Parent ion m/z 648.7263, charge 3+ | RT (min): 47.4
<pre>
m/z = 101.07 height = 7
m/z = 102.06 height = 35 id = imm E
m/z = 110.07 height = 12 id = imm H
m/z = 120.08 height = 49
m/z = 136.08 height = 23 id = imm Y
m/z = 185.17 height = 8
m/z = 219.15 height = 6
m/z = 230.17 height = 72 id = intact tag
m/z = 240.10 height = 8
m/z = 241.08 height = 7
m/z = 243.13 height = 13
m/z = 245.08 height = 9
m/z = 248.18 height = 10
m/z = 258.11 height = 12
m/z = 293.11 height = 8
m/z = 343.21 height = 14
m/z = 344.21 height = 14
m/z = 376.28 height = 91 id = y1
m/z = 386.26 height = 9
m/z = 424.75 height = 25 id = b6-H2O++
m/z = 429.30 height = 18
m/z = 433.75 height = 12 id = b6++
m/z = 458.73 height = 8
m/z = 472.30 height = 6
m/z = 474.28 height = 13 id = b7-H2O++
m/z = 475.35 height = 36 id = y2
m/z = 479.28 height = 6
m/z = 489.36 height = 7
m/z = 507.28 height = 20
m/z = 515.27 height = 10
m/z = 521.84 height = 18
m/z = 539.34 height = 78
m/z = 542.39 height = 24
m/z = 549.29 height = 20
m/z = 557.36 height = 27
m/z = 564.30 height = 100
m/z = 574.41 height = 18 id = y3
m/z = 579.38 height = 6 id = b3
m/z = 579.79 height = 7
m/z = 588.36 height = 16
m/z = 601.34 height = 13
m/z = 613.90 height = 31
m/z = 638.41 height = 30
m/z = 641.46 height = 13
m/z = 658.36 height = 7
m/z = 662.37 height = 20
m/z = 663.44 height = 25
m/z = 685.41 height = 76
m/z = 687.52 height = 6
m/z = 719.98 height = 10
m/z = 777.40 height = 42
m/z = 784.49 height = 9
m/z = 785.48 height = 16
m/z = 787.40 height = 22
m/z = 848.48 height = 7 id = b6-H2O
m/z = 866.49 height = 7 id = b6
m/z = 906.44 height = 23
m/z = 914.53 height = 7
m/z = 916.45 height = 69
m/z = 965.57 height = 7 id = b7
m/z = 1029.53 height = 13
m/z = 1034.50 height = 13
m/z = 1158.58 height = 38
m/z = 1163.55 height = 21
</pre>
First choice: [TMT6plex]-HVIAESVYELVVK[TMT6plex]
Certainty: high, 99%
Modifications: a TMT 6/10/11-plex tag on the N-terminus and a TMT 6/10/11-plex tag on K13 | Chemical formula: C85[13C]8H152N18[15N]2O24 | Mass error: +3.8 ppm | Backbone bonds with an ion: 6 of 12 | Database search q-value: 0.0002 | Precursor neutral mass: 1943.157 Da | Order not shown by the fragments: H1-I3, A4-S6, Y8-L10

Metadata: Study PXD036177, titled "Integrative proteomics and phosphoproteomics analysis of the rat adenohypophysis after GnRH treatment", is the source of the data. This one is from Rattus norvegicus. The sample: material: adenohypophysis; multiplexed conditions: negative control and GnRH (gonadorelin) treated. Digest: trypsin. Mass spectrometer Q Exactive HF, fragmentation HCD.